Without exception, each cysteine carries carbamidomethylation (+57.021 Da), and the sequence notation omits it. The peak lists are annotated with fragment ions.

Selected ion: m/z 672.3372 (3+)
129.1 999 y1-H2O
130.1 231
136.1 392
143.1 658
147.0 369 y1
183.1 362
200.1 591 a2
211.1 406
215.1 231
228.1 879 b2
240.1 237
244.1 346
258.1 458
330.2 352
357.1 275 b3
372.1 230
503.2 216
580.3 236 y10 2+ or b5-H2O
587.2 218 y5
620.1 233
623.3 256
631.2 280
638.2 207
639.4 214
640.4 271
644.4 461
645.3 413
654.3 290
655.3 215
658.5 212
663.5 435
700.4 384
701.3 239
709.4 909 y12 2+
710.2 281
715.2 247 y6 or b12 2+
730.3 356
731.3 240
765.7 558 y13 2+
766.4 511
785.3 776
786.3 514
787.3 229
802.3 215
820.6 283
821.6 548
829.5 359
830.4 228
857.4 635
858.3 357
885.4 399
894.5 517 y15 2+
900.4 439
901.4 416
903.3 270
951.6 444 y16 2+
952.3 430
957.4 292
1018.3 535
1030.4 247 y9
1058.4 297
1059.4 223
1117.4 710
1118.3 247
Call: LNEQIEEEEDAKQALQK (high, 99%)
PTMs: none
Chemical formula: C84H139N23O34
Error: +2.1 ppm
Bonds covered: 8 of 16
Source protein: Uncharacterized protein (A0A913XA20)
Residues: 1344-1360
Taxon: Exaiptasia diaphana
Order taken from the database: E9-K12, Q13-Q16

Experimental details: In terms of species, the sample is from Exaiptasia diaphana. Recorded for this sample: material: host tissue fraction (symbionts removed). Cleaved with trypsin. Spectra from Orbitrap Fusion Lumos, fragmentation method HCD. MS2 resolution: low (0.5 m/z tolerance).